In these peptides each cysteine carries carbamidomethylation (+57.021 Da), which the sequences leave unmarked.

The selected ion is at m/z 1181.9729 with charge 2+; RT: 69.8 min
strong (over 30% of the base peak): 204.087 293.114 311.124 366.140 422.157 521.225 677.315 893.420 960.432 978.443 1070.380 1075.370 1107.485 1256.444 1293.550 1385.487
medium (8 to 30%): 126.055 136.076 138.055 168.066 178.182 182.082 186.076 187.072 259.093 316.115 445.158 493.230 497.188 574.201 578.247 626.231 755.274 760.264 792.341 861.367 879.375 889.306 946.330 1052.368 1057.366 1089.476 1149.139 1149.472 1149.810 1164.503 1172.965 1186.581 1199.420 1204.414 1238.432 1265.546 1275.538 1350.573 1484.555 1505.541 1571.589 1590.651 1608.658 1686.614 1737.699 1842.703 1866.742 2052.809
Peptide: DYEEVAVDSVEGEGEEEGEEY
Est. probability: 80%
Runners-up: DYEEVAVDSVGEEGEEEGEEY - 10%
Annotated peaks, assuming the first:
136.076,imm(Y)
182.082,y1
187.072,int. EG
259.093,int. EE
293.114,y2-H2O
311.124,y2
316.115,int. EGE
422.157,y3-H2O
445.158,int. EGEE
497.188,y4
521.225,int. YEEV
626.231,y5
755.274,y6
1052.368,y9-H2O
1070.380,y9
1089.476,b10-H2O
1107.485,b10
1172.965,precursor-H2O 2+
1238.432,y11-H2O
1256.444,y11
1275.538,b12-H2O
1293.550,b12
1590.651,b15-H2O
1608.658,b15
1737.699,b16
1866.742,b17
2052.809,b19

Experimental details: Digestion: trypsin. How were the spectra acquired? On Orbitrap Fusion Lumos, using HCD.